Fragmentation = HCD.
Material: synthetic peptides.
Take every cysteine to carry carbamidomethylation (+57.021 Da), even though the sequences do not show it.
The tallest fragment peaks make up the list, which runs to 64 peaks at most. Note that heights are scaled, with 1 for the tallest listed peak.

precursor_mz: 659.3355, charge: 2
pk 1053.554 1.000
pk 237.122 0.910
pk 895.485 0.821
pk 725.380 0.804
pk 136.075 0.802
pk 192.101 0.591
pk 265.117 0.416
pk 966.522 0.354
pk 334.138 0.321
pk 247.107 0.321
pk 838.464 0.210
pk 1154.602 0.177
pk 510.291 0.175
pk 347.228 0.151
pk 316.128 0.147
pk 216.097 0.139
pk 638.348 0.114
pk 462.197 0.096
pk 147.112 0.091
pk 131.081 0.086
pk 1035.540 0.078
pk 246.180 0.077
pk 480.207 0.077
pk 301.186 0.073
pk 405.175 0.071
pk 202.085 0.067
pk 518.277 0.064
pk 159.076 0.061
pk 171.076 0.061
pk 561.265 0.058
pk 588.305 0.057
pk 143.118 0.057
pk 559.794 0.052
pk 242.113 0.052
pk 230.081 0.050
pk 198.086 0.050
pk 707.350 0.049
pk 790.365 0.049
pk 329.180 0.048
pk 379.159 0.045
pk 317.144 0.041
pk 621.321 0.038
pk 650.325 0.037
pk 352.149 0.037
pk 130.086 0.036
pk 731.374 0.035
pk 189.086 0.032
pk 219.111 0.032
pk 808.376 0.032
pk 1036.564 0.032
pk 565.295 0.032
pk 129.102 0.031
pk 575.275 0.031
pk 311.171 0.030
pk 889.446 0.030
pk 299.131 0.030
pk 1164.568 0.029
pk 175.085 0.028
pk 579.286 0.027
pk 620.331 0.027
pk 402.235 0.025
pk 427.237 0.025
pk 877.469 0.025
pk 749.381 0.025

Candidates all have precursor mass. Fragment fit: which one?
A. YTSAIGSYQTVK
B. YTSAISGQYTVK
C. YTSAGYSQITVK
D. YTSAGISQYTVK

YTSAGISQYTVK (D). Compare the matched b and y ions: 11 for A, 12 for B, 11 for C and 15 for D.

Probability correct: 99%
Assignments:
* 129.10 = y1-H2O
* 130.09 = y1-NH3
* 131.08 = internal-SA-CO
* 136.08 = immonium Y
* 147.11 = y1
* 159.08 = internal-SA
* 171.08 = internal-TS-H2O
* 189.09 = internal-TS
* 198.09 = internal-SQ-H2O
* 216.10 = internal-SQ
* 237.12 = a2
* 246.18 = y2
* 247.11 = b2-H2O
* 265.12 = b2
* 311.17 = internal-ISQ-H2O
* 317.14 = internal-TSAG
* 329.18 = internal-ISQ
* 334.14 = b3-H2O
* 347.23 = y3
* 352.15 = b3
* 379.16 = internal-SQY
* 405.18 = b4-H2O
* 462.20 = b5-H2O
* 480.21 = b5
* 510.29 = y4
* 518.28 = y10-H2O++
* 575.28 = b6-H2O
* 621.32 = y5-NH3
* 638.35 = y5
* 650.33 = precursor-H2O++
* 725.38 = y6
* 790.37 = b8-H2O
* 808.38 = b8
* 838.46 = y7
* 877.47 = y8-H2O
* 895.49 = y8
* 966.52 = y9
* 1035.54 = y10-H2O
* 1053.55 = y10
* 1154.60 = y11